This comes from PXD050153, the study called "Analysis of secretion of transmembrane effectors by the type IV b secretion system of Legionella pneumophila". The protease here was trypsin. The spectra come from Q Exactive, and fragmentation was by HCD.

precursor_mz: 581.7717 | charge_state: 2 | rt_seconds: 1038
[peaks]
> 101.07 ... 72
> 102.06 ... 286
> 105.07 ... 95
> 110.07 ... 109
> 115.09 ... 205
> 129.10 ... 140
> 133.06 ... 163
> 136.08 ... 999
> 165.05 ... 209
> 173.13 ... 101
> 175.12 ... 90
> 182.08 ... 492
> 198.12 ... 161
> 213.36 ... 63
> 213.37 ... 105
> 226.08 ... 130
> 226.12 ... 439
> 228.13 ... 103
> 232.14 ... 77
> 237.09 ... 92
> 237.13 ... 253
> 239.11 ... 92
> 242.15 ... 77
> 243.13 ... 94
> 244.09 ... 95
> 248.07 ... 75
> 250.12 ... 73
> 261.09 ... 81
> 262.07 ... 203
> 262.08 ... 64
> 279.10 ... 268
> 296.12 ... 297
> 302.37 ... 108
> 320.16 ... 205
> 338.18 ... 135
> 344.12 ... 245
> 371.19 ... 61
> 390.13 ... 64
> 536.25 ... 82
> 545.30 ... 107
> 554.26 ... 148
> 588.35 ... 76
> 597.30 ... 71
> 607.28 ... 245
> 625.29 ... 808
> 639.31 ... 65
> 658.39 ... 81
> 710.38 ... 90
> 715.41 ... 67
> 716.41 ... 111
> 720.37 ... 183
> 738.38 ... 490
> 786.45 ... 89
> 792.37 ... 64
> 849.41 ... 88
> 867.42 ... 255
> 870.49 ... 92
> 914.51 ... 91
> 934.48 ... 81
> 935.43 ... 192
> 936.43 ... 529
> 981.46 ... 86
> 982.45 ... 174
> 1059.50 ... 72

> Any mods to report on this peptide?
None.

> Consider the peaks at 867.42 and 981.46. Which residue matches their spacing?
They sit 114.04 apart, and that matches asparagine (N) (residue mass 114.04).

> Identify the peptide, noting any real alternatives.
VHTSEALENY
Confidence in the match: near certain, 99%

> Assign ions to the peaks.
mz,ion
182.08,y1+
296.12,y2+
237.13,b2+
338.18,b3+
554.26,b5+
625.29,b6+
738.38,b7+
867.42,b8+
981.46,b9+
279.10,y2-NH3+
536.25,b5-H2O+
607.28,b6-H2O+
720.37,b7-H2O+
849.41,b8-H2O+
597.30,a6+
710.38,a7+
226.08,int. EN-H2O
239.11,int. HT
243.13,int. LE
244.09,int. EN
102.06,imm. E
110.07,imm. H
136.08,imm. Y

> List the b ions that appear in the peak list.
b2, b3, b5, b6, b7, b8 and b9.